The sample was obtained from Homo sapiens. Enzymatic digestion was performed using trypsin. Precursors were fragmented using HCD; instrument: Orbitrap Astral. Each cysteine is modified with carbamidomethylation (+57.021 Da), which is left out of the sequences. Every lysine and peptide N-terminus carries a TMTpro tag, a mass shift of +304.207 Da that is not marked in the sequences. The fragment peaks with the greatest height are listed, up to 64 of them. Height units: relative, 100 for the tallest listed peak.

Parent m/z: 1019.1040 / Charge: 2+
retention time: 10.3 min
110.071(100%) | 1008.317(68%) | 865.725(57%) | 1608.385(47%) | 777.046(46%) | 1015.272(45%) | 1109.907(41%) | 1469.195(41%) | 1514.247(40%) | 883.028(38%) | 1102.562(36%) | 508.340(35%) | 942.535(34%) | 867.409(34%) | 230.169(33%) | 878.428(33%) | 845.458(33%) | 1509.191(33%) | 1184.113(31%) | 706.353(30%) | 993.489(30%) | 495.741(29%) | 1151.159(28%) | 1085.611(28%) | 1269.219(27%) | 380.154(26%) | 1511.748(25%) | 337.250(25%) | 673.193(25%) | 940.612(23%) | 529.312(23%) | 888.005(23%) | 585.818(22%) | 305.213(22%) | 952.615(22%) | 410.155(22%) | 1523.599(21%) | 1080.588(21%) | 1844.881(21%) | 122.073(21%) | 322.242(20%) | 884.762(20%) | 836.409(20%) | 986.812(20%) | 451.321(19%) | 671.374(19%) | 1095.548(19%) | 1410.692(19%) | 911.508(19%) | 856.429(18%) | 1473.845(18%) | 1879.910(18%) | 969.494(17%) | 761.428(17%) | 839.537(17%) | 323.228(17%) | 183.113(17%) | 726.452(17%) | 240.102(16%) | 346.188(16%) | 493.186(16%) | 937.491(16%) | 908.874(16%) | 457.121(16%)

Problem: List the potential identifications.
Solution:
- SHTDQLVLIFAGK 99%

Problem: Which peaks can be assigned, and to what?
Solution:
y1 451.321
y2 508.340
y4 726.452
y5 839.537
y6 952.615
b2 529.312
b7 1085.611
b5-NH3 856.429
b6-NH3 969.494
immonium H 110.071